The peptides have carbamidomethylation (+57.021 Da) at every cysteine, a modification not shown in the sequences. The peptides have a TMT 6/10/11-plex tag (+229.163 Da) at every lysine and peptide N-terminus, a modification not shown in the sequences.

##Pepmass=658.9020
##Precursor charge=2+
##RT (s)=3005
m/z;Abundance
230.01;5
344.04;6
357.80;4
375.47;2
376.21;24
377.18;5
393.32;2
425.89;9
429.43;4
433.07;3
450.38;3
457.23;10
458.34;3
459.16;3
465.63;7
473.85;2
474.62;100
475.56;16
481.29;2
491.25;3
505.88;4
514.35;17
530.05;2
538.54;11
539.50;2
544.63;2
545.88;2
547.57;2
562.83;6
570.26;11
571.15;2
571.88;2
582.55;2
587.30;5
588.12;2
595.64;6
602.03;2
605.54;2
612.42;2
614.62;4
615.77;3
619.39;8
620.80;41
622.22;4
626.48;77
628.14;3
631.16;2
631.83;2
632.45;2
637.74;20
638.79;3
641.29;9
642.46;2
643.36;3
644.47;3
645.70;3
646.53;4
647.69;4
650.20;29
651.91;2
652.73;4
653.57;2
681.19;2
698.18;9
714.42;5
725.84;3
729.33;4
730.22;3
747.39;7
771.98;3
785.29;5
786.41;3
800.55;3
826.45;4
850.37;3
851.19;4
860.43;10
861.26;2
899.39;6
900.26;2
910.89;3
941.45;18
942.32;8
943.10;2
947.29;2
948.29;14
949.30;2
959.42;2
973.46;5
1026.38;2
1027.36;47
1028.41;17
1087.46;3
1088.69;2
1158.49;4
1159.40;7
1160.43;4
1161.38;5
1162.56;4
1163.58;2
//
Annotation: 376.21 is y_1+ +K, 491.25 is y_2+ +D, 619.39 is y_3+ +Q, 747.39 is y_4+ +Q, 860.43 is y_5+ +I, 973.46 is y_6+ +I, 457.23 is b_2+ +NI, 570.26 is b_3+ +I, 826.45 is b_5+ +QQ, 941.45 is b_6+ +D, 729.33 is y_4-H2O+, 377.18 is y_1+ isotope, 458.34 is b_2+ isotope, 571.15 is b_3+ isotope, 861.26 is y_5+ isotope, 942.32 is b_6+ isotope
Proposed peptide: NIIQQDK, 98%
Molecular formula: C52[13C]8H103N13[15N]2O17
Bonds covered: 6 of 6
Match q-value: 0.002
Neutral mass: 1315.789 Da
Order not fixed by the main ion series: none

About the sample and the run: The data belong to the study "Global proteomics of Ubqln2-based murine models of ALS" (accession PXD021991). Species listed for the study: Homo sapiens and Mus musculus. The sample: material: hippocampus; tmt channels: Ubqln2 knockout and wild type littermates mixed; method: TMT10-plex SPS-MS3, Orbitrap Fusion; fraction: 9. The enzyme used for digestion was trypsin. For these spectra the fragmentation method was CID. Low-resolution MS/MS; allow 0.5 m/z on fragment masses.